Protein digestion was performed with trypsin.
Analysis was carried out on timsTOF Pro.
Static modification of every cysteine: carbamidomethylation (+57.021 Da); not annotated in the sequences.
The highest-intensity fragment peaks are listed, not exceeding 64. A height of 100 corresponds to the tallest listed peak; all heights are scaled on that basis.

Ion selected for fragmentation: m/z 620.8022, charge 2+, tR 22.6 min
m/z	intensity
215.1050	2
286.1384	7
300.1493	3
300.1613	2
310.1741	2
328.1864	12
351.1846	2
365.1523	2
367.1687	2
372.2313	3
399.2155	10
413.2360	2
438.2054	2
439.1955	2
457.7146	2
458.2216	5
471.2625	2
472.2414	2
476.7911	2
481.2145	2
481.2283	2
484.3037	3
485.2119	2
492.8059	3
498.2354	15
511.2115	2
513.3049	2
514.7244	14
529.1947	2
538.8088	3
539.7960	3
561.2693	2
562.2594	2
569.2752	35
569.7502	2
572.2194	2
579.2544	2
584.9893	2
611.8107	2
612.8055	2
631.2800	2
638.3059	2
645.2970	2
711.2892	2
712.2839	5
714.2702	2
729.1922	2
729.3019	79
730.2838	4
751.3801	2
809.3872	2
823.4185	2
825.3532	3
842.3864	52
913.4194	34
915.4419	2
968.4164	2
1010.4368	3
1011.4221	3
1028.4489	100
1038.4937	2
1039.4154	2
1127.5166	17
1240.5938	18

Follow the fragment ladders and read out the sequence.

Precursor at m/z 620.8022 and 2+, hence neutral mass 1239.590 Da.

The y ions, taken from the C-terminus, build up from water plus a proton (19.018):
y 498.2354: +479.2176 = residues left unassigned
y 569.2752: +71.0398 = A
y 729.3019: +160.0267 = C(+57.02)
y 842.3864: +113.0845 = L/I
y 913.4194: +71.0330 = A
y 1028.4489: +115.0295 = D
y 1127.5166: +99.0677 = V
Interval from the last y ion to the full peptide (MH+): 113.08 = L/I

b ladder (N-terminus first), start = proton (1.007):
b 328.1864: +327.1791 = residues left unassigned
b 399.2155: +71.0291 = A

So far the sequence reads LVDALCA[479.2176 Da], with masses in place of the unread parts. Mass does not tell L from I, so L stands for either.

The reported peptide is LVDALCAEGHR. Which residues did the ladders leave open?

479.2176 Da is EGHR, whose residues add up to 479.224.
Calculated mass 1239.603 Da; observed 1239.590 Da.

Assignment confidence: high
Peaks accounted for: 498.2354 [y4], 569.2752 [y5], 729.3019 [y6], 365.1523 [y6++], 842.3864 [y7], 913.4194 [y8], 1028.4489 [y9], 514.7244 [y9++], 1127.5166 [y10], 328.1864 [b3], 399.2155 [b4], 351.1846 [y3-H2O], 481.2145 [y4-NH3], 711.2892 [y6-H2O], 712.2839 [y6-NH3], 825.3532 [y7-NH3], 1010.4368 [y9-H2O], 1011.4221 [y9-NH3], 310.1741 [b3-H2O], 1240.5938 [parent], 286.1384 [internal VDA]